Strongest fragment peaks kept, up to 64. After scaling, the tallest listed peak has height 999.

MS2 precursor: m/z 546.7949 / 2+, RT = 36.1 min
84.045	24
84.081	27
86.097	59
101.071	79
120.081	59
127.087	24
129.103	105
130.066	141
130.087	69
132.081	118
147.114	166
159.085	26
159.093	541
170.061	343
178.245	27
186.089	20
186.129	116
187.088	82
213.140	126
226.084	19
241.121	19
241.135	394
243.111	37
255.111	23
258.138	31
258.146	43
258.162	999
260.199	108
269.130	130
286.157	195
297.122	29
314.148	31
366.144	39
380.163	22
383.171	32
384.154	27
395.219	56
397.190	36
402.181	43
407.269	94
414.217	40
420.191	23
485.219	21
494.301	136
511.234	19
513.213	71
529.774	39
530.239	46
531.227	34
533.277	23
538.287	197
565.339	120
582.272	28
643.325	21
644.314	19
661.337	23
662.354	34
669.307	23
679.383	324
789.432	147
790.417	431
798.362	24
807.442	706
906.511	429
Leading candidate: WVQNASFLK
Reliability: firm
Molecular formula: C52H77N13O13; Bonds covered: 8 of 8; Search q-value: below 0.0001; Observed mass: 1091.575 Da; Order not fixed by the main ion series: none
Peaks accounted for: 84.045 -> imm Q-NH3 | 84.081 -> imm K-NH3 | 86.097 -> imm L/I | 101.071 -> imm Q | 120.081 -> imm F | 129.103 -> y1-H2O | 130.087 -> y1-NH3 | 147.114 -> y1 | 159.093 -> imm W | 186.089 -> NA internal | 243.111 -> QN internal | 258.162 -> a2 | 260.199 -> y2 | 286.157 -> b2 | 314.148 -> QNA internal | 395.219 -> y7-H2O^2 | 397.190 -> b3-NH3 | 407.269 -> y3 | 414.217 -> b3 | 420.191 -> NASF internal | 494.301 -> y4 | 511.234 -> b4-NH3 | 538.287 -> prec-NH3^2 | 565.339 -> y5 | 582.272 -> b5-NH3 | 662.354 -> y6-NH3 | 669.307 -> b6-NH3 | 679.383 -> y6 | 789.432 -> y7-H2O | 790.417 -> y7-NH3 | 807.442 -> y7 | 906.511 -> y8

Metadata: In terms of species, the sample is from Prevotella intermedia ATCC 25611 = DSM 20706. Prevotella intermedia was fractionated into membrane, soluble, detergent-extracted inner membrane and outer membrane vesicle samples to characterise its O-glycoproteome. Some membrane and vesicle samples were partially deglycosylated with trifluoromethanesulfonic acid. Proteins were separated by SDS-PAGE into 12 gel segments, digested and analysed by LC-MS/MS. Digestion: trypsin. Data acquired on Orbitrap Fusion Lumos.